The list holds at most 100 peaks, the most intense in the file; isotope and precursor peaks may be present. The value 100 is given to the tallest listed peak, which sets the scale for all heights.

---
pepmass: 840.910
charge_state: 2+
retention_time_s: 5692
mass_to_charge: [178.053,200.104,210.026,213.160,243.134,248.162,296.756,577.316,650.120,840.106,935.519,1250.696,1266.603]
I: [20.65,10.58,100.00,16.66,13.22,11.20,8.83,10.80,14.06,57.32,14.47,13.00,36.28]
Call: TALESDESSAISEITK
Confidence in the match: 0.90
Chemical formula: C69H117N17O31 | Calculated mass: 1679.8101 Da | Share of listed intensity explained: 22% | Bond coverage: 4 of 15 | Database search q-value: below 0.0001 | From protein: GRIP domain-containing protein (golg-4, A0A3P6PCP8) | Residues: 790-805 | Organism: Caenorhabditis elegans | Precursor neutral mass: 1679.805 Da | Residues the ladder does not order: T1-E4, S5-E7, S8-I11, S12-I14, T15-K16
Interpreted peaks: 248.162 (y2) | 577.316 (y5) | 935.519 (y9) | 1266.603 (y12)

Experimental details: Material from Caenorhabditis elegans was analysed. The sample: material: whole worms; extract: tryptic digest of worm lysate. Digest: trypsin. Acquired on Q Exactive.